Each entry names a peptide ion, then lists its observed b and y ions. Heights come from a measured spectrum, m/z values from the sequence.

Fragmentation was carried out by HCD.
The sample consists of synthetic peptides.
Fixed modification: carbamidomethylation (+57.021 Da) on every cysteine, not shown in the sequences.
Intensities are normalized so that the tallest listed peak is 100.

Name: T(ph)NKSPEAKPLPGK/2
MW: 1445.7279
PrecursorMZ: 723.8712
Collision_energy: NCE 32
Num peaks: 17
147.113 3 y1
204.134 4 y2
301.187 62 y3
414.271 2 y4
468.779 5 y9²⁺
511.324 31 y5
512.295 6 y10²⁺
576.343 17 y11²⁺
633.364 6 y12²⁺
639.419 6 y6
710.456 10 y7
839.499 4 y8
936.551 100 y9
1023.583 99 y10
1146.555 2 b10
1151.678 4 y11
1265.721 2 y12

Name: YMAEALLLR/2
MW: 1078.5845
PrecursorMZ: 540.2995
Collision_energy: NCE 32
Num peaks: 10
175.119 7 y1
288.203 4 y2
295.111 22 b2
366.148 6 b3
401.287 6 y3
514.371 10 y4
585.408 24 y5
714.451 22 y6
785.488 100 y7
916.528 15 y8

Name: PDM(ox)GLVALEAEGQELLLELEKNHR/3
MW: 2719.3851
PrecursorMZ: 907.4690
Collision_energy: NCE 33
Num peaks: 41
175.119 38 y1
213.087 16 b2
312.178 21 y2
360.122 25 b3
398.725 4 y6²⁺
417.144 9 b4
426.221 23 y3
463.246 6 y7²⁺
519.788 14 y8²⁺
530.228 22 b5
554.316 44 y4
576.330 8 y9²⁺
629.296 37 b6
632.872 6 y10²⁺
683.358 38 y5
697.394 7 y11²⁺
700.333 34 b7
789.934 13 y13²⁺
796.442 59 y6
813.417 27 b8
854.455 12 y14²⁺
889.973 11 y15²⁺
925.485 83 y7
942.460 37 b9
954.495 12 y16²⁺
1011.037 15 y17²⁺
1013.497 17 b10
1038.569 100 y8
1046.555 28 y18²⁺
1096.089 14 y19²⁺
1142.540 16 b11
1151.653 64 y9
1152.632 39 y20²⁺
1181.142 13 y21²⁺
1199.561 9 b12
1264.737 32 y10
1327.620 5 b13
1393.780 15 y11
1456.662 16 b14
1569.746 8 b15
1578.860 14 y13